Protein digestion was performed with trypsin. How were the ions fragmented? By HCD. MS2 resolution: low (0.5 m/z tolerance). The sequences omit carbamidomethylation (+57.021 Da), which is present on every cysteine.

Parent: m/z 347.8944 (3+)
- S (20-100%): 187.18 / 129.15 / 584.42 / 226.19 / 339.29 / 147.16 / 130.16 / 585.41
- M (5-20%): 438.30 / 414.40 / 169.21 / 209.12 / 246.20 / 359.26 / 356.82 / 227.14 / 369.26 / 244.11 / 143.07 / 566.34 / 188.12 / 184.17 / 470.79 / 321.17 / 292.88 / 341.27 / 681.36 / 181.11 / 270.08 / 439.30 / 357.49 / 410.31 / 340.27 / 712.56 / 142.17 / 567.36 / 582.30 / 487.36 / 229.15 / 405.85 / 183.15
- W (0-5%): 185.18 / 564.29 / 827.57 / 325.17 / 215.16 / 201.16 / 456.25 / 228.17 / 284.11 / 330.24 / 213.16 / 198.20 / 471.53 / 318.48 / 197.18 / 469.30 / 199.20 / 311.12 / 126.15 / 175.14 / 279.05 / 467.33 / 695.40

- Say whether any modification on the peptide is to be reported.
  None to report.

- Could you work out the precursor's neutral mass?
  1040.661 Da. Working: subtract the proton mass 1.00728 from the m/z, then multiply by 3.

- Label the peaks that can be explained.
  147.16 is y1+; 246.20 is y2+; 359.26 is y3+; 487.36 is y4+; 244.11 is y4++; 584.42 is y5+; 292.88 is y5++; 712.56 is y6+; 356.82 is y6++; 827.57 is y7+; 414.40 is y7++; 470.79 is y8++; 215.16 is b2+; 330.24 is b3+; 129.15 is y1-H2O+; 197.18 is b2-H2O+; 187.18 is a2+; 585.41 is y5+ iso1

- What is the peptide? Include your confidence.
  1) TLDKPKIVK: very high, 99%

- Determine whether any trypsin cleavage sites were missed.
  The peptide has 1, after K6.

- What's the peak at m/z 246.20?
  Assignment for m/z 246.20: y2+, i.e. the last 2 residues (VK), charge 1+.

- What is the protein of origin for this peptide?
  Beta-2-microglobulin (B2M, Q07717), residues 105 to 113; number of other genes with the same peptide: 8.